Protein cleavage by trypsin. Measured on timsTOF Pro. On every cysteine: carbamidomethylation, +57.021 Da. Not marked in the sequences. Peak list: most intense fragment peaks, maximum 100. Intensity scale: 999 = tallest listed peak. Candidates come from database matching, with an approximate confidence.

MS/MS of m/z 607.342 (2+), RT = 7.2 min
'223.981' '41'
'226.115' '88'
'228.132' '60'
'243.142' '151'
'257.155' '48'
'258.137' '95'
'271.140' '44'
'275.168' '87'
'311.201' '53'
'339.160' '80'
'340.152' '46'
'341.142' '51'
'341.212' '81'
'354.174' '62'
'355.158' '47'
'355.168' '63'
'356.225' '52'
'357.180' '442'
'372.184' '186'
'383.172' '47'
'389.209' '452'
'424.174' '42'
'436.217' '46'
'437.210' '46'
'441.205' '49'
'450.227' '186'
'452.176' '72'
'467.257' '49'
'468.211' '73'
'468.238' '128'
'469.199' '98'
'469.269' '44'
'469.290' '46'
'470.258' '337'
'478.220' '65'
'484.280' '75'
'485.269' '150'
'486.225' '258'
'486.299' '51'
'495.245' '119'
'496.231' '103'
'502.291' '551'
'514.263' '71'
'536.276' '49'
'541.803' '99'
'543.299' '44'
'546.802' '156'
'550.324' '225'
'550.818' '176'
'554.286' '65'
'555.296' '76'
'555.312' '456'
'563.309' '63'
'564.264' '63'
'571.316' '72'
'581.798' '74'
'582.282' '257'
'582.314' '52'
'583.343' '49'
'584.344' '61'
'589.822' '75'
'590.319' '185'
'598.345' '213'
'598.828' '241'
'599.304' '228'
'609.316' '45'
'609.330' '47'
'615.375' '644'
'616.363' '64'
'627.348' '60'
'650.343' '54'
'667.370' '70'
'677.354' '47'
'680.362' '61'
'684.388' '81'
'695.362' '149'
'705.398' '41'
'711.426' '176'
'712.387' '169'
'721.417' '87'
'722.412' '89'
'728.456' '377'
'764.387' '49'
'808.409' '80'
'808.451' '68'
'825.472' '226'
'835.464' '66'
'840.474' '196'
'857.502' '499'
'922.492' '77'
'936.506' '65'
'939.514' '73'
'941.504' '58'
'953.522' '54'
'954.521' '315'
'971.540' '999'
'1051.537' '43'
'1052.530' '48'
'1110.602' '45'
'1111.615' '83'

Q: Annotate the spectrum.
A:
275.17,y2
389.21,y3
502.29,y4
615.38,y5
728.46,y6
857.50,y7
971.54,y8
550.32,y9^2+
243.14,b2
357.18,b3
486.23,b4
599.30,b5
712.39,b6
825.47,b7
939.51,b8
470.26,b8^2+
257.16,y2-18
372.18,y3-17
484.28,y4-18
485.27,y4-17
711.43,y6-17
840.47,y7-17
953.52,y8-18
954.52,y8-17
541.80,y9-17^2+
226.12,b2-17
468.21,b4-18
469.20,b4-17
582.28,b5-17
695.36,b6-17
808.45,b7-17
922.49,b8-17
571.32,a5
598.83,precursor-17^2+
228.13,LN internal
341.21,LLN internal
469.27,LLNQ internal

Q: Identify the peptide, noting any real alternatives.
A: {"NKNEILLNQK": 0.99}

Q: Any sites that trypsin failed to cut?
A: The count is 1, after K2.

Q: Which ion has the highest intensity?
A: The ion observed at m/z 971.540 is y8. It represents the last 8 residues (NEILLNQK), charge 1+.